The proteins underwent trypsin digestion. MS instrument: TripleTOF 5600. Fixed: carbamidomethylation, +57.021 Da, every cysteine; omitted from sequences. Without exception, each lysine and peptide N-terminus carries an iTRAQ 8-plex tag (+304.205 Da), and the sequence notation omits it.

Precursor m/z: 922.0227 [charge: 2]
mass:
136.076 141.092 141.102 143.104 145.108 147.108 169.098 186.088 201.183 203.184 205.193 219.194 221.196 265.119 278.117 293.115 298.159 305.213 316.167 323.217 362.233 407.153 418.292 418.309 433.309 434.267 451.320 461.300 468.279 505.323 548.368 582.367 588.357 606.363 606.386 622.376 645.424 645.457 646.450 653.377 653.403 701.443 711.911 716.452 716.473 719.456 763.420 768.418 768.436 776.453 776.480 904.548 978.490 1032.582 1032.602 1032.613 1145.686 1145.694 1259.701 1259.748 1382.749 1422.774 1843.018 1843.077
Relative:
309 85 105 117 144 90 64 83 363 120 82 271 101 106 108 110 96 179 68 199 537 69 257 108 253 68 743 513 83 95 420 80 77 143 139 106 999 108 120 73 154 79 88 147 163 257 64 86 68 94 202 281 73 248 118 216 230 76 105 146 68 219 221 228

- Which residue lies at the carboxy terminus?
  Residue: lysine (K).

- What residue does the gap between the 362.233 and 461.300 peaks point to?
  gap=99.067; residue=valine (V); residue mass=99.068

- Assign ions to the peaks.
  305.213 [cleaved tag], 316.167 [int PAF], 362.233 [b1], 433.309 [a2], 451.320 [y1], 461.300 [b2], 582.367 [y2], 653.403 [y3], 768.418 [y4], 776.453 [b5], 1382.749 [y9]

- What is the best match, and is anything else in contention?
  GVPAFWLN[+0.9840]AMK (confidence 0.99)

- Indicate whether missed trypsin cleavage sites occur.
  Missed sites: 0.

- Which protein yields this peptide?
  Chaperone DnaJ C-terminal domain-containing protein (Ahy_B06g080218, A0A444YHD1), residues 94 to 104 (shared; other genes: 8).